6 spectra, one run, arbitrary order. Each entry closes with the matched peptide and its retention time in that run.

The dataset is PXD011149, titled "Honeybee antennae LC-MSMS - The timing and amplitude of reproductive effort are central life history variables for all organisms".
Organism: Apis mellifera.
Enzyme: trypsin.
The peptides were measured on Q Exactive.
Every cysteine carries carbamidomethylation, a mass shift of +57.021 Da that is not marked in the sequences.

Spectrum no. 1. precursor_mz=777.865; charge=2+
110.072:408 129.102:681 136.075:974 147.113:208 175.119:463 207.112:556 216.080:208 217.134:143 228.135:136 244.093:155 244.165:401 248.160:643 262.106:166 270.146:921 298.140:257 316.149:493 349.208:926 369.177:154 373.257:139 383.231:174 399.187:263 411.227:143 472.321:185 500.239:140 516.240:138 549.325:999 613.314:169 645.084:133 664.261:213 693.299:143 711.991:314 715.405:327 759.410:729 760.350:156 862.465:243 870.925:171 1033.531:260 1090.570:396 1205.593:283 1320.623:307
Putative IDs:
  AYDDGGNFNEVVVR (99%)
Fragment ions:
110.072 408 ?
129.102 681 ?
136.075 974 immonium Y
147.113 208 ?
175.119 463 y1
207.112 556 a2
216.080 208 ?
217.134 143 ?
228.135 136 ?
244.093 155 ?
244.165 401 ?
248.160 643 ?
262.106 166 ?
270.146 921 ?
298.140 257 ?
316.149 493 ?
349.208 926 ?
369.177 154 ?
373.257 139 y3
383.231 174 ?
399.187 263 ?
411.227 143 ?
472.321 185 y4
500.239 140 ?
516.240 138 ?
549.325 999 ?
613.314 169 ?
645.084 133 ?
664.261 213 ?
693.299 143 ?
711.991 314 ?
715.405 327 y6
759.410 729 ?
760.350 156 ?
862.465 243 y7
870.925 171 ?
1033.531 260 y9
1090.570 396 y10
1205.593 283 y11
1320.623 307 y12
Elution time: 36.6 minutes

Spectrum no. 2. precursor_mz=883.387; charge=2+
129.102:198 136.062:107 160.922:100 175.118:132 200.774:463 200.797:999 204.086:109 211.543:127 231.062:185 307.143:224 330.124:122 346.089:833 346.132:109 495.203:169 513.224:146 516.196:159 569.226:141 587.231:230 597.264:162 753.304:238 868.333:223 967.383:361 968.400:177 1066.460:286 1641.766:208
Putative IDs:
  DDDVAALVVDNGSGMCK (99%)
Fragment ions:
129.102 198 y1-H2O
136.062 107 ?
160.922 100 ?
175.118 132 ?
200.774 463 ?
200.797 999 ?
204.086 109 ?
211.543 127 ?
231.062 185 b2
307.143 224 y2
330.124 122 ?
346.089 833 b3
346.132 109 ?
495.203 169 y4
513.224 146 ?
516.196 159 b5
569.226 141 b6-H2O
587.231 230 b6
597.264 162 ?
753.304 238 y7
868.333 223 y8
967.383 361 y9
968.400 177 ?
1066.460 286 y10
1641.766 208 ?
Elution time: 53.4 minutes

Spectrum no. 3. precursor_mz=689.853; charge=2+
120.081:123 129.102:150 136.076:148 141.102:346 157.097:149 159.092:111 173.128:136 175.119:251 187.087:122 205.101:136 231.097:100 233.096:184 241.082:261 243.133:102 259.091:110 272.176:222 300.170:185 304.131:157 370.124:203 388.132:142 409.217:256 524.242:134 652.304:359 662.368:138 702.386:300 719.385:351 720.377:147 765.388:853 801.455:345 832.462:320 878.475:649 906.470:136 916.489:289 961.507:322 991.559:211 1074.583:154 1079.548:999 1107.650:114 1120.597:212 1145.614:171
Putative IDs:
  LWYDVTQAINR (90%)
Fragment ions:
120.081 123 ?
129.102 150 ?
136.076 148 immonium Y
141.102 346 ?
157.097 149 ?
159.092 111 immonium W
173.128 136 ?
175.119 251 y1
187.087 122 ?
205.101 136 ?
231.097 100 ?
233.096 184 ?
241.082 261 ?
243.133 102 ?
259.091 110 ?
272.176 222 a2
300.170 185 b2
304.131 157 ?
370.124 203 ?
388.132 142 ?
409.217 256 ?
524.242 134 ?
652.304 359 ?
662.368 138 ?
702.386 300 y6
719.385 351 ?
720.377 147 ?
765.388 853 ?
801.455 345 y7
832.462 320 ?
878.475 649 ?
906.470 136 ?
916.489 289 y8
961.507 322 ?
991.559 211 ?
1074.583 154 ?
1079.548 999 y9
1107.650 114 ?
1120.597 212 ?
1145.614 171 ?
Elution time: 62.5 minutes

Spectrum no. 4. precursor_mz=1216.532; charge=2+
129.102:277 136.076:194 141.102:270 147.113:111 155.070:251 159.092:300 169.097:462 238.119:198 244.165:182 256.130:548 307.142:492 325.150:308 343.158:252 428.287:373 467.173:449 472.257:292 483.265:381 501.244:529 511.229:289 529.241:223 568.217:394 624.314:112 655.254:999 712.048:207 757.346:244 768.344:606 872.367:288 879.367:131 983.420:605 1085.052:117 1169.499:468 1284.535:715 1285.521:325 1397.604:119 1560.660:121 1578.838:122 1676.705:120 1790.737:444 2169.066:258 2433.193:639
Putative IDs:
  PASSWLDDYIDWSQLSTCCK (99%)
Fragment ions:
129.102 277 y1-H2O
136.076 194 immonium Y
141.102 270 a2
147.113 111 y1
155.070 251 ?
159.092 300 immonium W
169.097 462 b2
238.119 198 b3-H2O
244.165 182 ?
256.130 548 b3
307.142 492 y2
325.150 308 b4-H2O
343.158 252 b4
428.287 373 ?
467.173 449 y3
472.257 292 ?
483.265 381 ?
501.244 529 a5
511.229 289 b5-H2O
529.241 223 b5
568.217 394 y4
624.314 112 b6-H2O
655.254 999 y5
712.048 207 ?
757.346 244 b7
768.344 606 y6
872.367 288 b8
879.367 131 y7-NH3
983.420 605 y8
1085.052 117 ?
1169.499 468 y9
1284.535 715 y10
1285.521 325 ?
1397.604 119 y11
1560.660 121 y12
1578.838 122 ?
1676.705 120 ?
1790.737 444 y14
2169.066 258 ?
2433.193 639 ?
Elution time: 102.2 minutes

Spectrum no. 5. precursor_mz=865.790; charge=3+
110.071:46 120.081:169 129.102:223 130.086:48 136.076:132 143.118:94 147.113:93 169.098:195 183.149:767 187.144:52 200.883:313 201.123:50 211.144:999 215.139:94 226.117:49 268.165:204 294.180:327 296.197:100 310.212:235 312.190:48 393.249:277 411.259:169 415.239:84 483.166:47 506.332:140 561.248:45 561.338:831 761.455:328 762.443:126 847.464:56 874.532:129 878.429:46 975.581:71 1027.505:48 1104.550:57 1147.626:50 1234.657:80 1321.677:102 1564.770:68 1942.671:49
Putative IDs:
  PLVTIYTDKNESSGDTISLPAVFK (99%)
Fragment ions:
110.071 46 ?
120.081 169 immonium F
129.102 223 y1-H2O
130.086 48 y1-NH3
136.076 132 immonium Y
143.118 94 ?
147.113 93 y1
169.098 195 int PA
183.149 767 a2
187.144 52 int TI-CO
200.883 313 ?
201.123 50 int VT
211.144 999 b2
215.139 94 int TI
226.117 49 ?
268.165 204 int PAV
294.180 327 y2
296.197 100 ?
310.212 235 b3
312.190 48 ?
393.249 277 y3
411.259 169 b4
415.239 84 ?
483.166 47 ?
506.332 140 b5-H2O
561.248 45 ?
561.338 831 y5
761.455 328 y7
762.443 126 ?
847.464 56 ?
874.532 129 y8
878.429 46 ?
975.581 71 y9
1027.505 48 y19-H2O^2
1104.550 57 ?
1147.626 50 y11
1234.657 80 y12
1321.677 102 y13
1564.770 68 y15
1942.671 49 ?
Elution time: 96.3 minutes

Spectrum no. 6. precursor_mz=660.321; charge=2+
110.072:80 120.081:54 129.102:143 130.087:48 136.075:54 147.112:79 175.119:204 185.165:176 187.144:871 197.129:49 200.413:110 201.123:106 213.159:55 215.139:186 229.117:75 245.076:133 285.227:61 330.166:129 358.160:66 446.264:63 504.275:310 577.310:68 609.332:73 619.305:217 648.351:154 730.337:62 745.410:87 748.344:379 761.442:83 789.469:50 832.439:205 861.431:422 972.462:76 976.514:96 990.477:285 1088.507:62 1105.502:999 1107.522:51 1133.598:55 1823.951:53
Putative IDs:
  TLDELEDSLER (99%)
Fragment ions:
110.072 80 ?
120.081 54 ?
129.102 143 ?
130.087 48 ?
136.075 54 ?
147.112 79 ?
175.119 204 y1
185.165 176 ?
187.144 871 a2
197.129 49 b2-H2O
200.413 110 ?
201.123 106 int SL
213.159 55 ?
215.139 186 b2
229.117 75 int LD
245.076 133 int DE
285.227 61 ?
330.166 129 b3
358.160 66 int LDE
446.264 63 ?
504.275 310 y4
577.310 68 ?
609.332 73 ?
619.305 217 y5
648.351 154 ?
730.337 62 y6-H2O
745.410 87 ?
748.344 379 y6
761.442 83 ?
789.469 50 ?
832.439 205 ?
861.431 422 y7
972.462 76 y8-H2O
976.514 96 ?
990.477 285 y8
1088.507 62 ?
1105.502 999 y9
1107.522 51 ?
1133.598 55 ?
1823.951 53 ?
Elution time: 49.7 minutes